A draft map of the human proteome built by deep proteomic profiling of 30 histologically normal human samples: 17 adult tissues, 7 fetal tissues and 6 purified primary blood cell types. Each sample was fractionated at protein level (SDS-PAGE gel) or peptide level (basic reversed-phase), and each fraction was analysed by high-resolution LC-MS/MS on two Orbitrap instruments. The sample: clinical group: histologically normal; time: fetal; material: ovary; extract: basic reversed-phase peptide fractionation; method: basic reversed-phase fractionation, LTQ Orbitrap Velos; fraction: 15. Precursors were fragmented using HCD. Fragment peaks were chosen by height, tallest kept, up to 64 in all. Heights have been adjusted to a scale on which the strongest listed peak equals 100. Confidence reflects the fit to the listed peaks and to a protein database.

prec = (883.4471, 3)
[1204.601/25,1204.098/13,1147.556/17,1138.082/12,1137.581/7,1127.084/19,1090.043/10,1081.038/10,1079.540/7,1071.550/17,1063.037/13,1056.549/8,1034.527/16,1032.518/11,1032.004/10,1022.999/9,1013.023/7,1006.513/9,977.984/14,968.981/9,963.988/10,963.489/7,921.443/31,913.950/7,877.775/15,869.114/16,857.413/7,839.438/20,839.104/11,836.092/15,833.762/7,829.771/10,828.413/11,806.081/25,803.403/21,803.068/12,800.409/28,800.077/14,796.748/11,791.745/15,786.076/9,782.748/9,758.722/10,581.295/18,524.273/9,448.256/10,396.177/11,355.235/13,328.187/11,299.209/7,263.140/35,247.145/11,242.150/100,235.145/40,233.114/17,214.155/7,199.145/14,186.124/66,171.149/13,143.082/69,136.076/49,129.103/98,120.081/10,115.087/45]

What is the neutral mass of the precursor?
Computed: 2647.319 Da. Method: (m/z − 1.00728) × 3.

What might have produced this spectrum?
#1 [+43.0058]-VVLDDKDYFLFRDGDILGKYVD [0.99]

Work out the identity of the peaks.
- b2, 242.150
- b1, 143.082
- int GK, 186.124
- Imm-Y, 136.076
- a1, 115.087
- int YV-28, 235.145
- int YV, 263.140
- b15^2, 921.443
- y20^2 13C, 1204.601
- y20^3 13C, 803.403
- b19^2, 1127.084
- y5, 581.295
- y19^2, 1147.556
- y2, 233.114
- b17^2, 1034.527
- y21^3, 836.092
- p-17^3, 877.775
- b16^2, 977.984
- y20^2, 1204.098
- b18^2, 1063.037
- b3, 355.235
- y20^3, 803.068
- y3, 396.177
- b7, 828.413
- int VLD, 328.187
- Imm-F, 120.081
- int GKYV, 448.256
- y18^2, 1090.043
- y18-18^2, 1081.038
- y4, 524.273
- b16-18^2, 968.981
- a2, 214.155
- int LGK, 299.209